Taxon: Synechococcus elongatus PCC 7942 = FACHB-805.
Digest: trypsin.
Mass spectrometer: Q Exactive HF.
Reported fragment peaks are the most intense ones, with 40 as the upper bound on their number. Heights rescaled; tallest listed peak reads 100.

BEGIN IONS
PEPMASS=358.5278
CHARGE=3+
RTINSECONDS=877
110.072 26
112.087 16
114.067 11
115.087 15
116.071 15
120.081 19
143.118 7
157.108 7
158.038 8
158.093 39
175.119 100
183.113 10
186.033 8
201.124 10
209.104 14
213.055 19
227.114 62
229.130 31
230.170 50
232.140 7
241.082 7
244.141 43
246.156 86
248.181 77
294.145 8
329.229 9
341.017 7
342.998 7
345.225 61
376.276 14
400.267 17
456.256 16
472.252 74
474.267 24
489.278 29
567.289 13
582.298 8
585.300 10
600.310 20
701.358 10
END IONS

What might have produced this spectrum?
SRLDQEVAR (confidence 99%)

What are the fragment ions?
Imm-R-NH3 = 112.087, y1-H2O = 157.108, y1-NH3 = 158.093, y1 = 175.119, b2-NH3 = 227.114, y2-NH3 = 229.130, b2 = 244.141, y2 = 246.156, a3 = 329.229, y3 = 345.225, y4-H2O = 456.256, b4 = 472.252, y4 = 474.267, b5-H2O = 582.298, y5-NH3 = 585.300, b5 = 600.310

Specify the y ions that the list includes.
y1, y2, y3 and y4.

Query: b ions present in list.
b2, b4 and b5.

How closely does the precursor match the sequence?
Computed m/z 358.5281, giving -0.9 ppm error.

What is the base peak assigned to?
The identity of the m/z 175.119 peak is y1: the last residue (R), charge 1+.